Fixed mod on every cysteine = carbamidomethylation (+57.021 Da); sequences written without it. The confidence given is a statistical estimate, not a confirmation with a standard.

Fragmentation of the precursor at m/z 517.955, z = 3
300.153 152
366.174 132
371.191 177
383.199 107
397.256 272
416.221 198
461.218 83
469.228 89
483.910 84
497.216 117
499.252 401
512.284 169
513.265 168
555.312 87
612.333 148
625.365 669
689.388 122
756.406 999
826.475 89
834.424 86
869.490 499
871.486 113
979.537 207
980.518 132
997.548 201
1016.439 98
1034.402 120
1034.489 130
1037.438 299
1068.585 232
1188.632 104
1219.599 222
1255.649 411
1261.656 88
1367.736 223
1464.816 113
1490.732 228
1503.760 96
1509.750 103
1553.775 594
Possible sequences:
  ALLADAQLMLDHLK - firm
PTMs: none
Calculated monoisotopic mass: 1550.8490 Da
Share of listed intensity explained: 50%
Bond coverage: 8 of 13
Species: Homo sapiens
Order taken from the database: A1-L2, L3-D5, H12-K14
Peak identities:
y3+	397.256
y4+	512.284
y5+	625.365
y6+	756.406
y7+	869.490
y8+	997.548
y9+	1068.585
y12+	1367.736
b6+	555.312
y8-H2O+	979.537
y8-NH3+	980.518
internal LAD	300.153
internal LDH	366.174
internal LADA	371.191
internal MLDH	497.216

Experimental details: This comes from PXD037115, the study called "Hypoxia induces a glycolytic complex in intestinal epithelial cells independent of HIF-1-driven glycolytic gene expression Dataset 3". The sample derives from Homo sapiens. The sample: strain: Caco-2; material: cells. Digestion of the proteins employed trypsin. Mass spectrometer used: Q Exactive. Multiply charged fragments may be listed at their singly charged m/z, since the data were charge-deconvoluted.